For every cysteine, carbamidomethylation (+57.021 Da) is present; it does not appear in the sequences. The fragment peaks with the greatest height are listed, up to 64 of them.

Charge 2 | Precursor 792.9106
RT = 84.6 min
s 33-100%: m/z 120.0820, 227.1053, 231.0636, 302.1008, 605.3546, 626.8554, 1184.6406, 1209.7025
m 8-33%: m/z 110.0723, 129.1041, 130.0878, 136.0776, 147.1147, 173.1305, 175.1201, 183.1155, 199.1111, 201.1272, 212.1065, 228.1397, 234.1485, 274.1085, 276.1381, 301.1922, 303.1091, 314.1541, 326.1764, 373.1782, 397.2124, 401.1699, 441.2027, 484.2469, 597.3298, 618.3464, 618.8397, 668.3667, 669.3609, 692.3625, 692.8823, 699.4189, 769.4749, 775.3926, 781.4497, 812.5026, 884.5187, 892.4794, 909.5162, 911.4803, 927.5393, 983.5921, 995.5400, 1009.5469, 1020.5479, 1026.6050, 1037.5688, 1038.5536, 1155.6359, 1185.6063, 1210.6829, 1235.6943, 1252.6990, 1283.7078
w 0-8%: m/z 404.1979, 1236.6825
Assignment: DDAVFQQIALSYSK
Confidence in the match: 99%
Alternatives: none found
Elemental formula: C71H109N17O24
Theoretical neutral mass: 1583.7831 Da
Error: +14.8 ppm
Explained intensity: 44%
Cleavages seen: 12 of 13
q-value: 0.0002
From protein: Carboxypeptidase D (CPD, O75976)
Location: 696-709
Peak annotations: 120.0820 [immonium F], 129.1041 [y1-H2O], 130.0878 [y1-NH3], 136.0776 [immonium Y], 147.1147 [y1], 231.0636 [b2], 234.1485 [y2], 274.1085 [a3], 302.1008 [b3], 373.1782 [a4], 397.2124 [y3], 401.1699 [b4], 404.1979 [internal FQQ], 484.2469 [y4], 597.3298 [y5], 668.3667 [y6], 669.3609 [y12-NH3++], 781.4497 [y7], 892.4794 [y8-NH3], 909.5162 [y8], 1020.5479 [y9-NH3], 1037.5688 [y9], 1184.6406 [y10], 1283.7078 [y11]

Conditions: Derived from Homo sapiens. Recorded for this sample: strain: HK-2; material: cells. Digestion was done with trypsin. Acquisition details: instrument Q Exactive, fragmentation HCD.